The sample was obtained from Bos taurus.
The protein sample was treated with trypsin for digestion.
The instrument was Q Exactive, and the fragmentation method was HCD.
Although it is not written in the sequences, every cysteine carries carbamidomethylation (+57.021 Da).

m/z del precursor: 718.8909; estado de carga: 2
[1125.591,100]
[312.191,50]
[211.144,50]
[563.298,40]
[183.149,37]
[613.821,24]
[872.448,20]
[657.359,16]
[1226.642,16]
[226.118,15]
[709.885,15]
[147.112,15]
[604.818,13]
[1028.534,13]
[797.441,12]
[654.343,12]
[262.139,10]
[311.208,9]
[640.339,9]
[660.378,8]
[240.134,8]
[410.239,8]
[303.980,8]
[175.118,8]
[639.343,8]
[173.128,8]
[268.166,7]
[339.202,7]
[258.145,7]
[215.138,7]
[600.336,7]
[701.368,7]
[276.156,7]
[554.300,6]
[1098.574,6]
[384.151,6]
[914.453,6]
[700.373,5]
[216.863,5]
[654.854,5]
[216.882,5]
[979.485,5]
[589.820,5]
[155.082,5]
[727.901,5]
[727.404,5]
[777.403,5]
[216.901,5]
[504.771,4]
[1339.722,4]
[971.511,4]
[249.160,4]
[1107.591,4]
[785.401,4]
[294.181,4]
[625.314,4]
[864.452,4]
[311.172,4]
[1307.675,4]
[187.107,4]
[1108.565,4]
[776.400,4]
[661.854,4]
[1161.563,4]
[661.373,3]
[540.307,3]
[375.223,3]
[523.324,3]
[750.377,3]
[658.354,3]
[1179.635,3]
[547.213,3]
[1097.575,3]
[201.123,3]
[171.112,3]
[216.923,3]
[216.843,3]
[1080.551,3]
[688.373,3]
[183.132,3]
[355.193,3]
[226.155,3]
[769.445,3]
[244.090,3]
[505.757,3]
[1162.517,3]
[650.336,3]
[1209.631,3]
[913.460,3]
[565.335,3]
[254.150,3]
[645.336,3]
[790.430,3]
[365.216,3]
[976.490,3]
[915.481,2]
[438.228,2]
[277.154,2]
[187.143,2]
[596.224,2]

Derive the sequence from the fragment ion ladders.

The neutral mass calculated from the precursor m/z 718.8909 and charge 2+ is 1435.767 Da.

y series read C-terminus first; origin at water plus a proton (19.018):
y1 147.112: +128.094 = K
y2 262.139: +115.027 = D
y3 375.223: +113.084 = L/I
y5 600.336: +225.113 = maybe P + Q; order not shown
y6 657.359: +57.023 = G
y8 872.448: +215.089 = maybe N + T, or Q + S; order not shown
y9 971.511: +99.063 = V
y10 1028.534: +57.023 = G
y11 1125.591: +97.057 = P
y12 1226.642: +101.051 = T
y13 1339.722: +113.080 = L/I
What remains between the final y ion and the whole peptide (MH+)? 97.05 = P

The b ions, taken from the N-terminus, build up from a proton (1.007):
b2 211.144: +210.137 = maybe L/I + P; order not shown
b3 312.191: +101.047 = T
b(n) 565.335: +253.144 = maybe P + R; order not shown

Partial sequence: PLTPGV{215.089}G{225.113}LDK. Leu and Ile weigh the same, so both are written L.

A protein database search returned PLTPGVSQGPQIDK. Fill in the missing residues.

215.089: SQ, 215.091 by calculation
225.113: PQ, 225.111 by calculation
Peptide mass: 1435.767 Da (calculated).

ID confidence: 0.99
Peak identities:
147.112 y1
155.082 internal PG
183.149 a2
187.107 internal VS
187.143 internal LT-CO
211.144 b2
215.138 internal LT
226.118 internal PQ
254.150 internal PGV
262.139 y2
294.181 b3-H2O
312.191 b3
339.202 internal PQI
375.223 y3
554.300 y11-H2O(2+)
563.298 y11(2+)
565.335 b6
600.336 y5
604.818 y12-H2O(2+)
613.821 y12(2+)
639.343 y6-H2O
640.339 y6-NH3
657.359 y6
661.854 y13-NH3(2+)
709.885 prec-H2O(2+)
872.448 y8
971.511 y9
1028.534 y10
1107.591 y11-H2O
1108.565 y11-NH3
1125.591 y11
1226.642 y12
1339.722 y13